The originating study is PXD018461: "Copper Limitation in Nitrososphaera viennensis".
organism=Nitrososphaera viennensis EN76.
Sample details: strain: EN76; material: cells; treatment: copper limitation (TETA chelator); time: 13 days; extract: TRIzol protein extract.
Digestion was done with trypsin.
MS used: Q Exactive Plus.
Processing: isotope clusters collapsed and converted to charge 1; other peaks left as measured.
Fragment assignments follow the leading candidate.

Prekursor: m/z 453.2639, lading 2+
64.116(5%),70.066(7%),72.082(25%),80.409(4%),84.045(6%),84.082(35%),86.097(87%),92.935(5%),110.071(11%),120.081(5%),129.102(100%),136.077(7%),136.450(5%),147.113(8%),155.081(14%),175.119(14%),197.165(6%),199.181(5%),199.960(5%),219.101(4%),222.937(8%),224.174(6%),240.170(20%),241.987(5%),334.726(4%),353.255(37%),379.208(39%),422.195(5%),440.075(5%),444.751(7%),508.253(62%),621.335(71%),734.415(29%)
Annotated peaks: 175.119 = y1; 621.335 = y5; 444.751 = parent-17(2+); 72.082 = imm V; 84.045 = imm E-18; 84.082 = imm K-17; 86.097 = imm L/I; 120.081 = imm F
Best match: KVGEGFIR
Chance of being right: 85%
Could also be: none found
Calculated monoisotopic mass: 904.5131 Da | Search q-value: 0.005 | Protein: Putative transcriptional regulator, TetR family (Modular protein) (NVIE_002180, A0A060HLG6)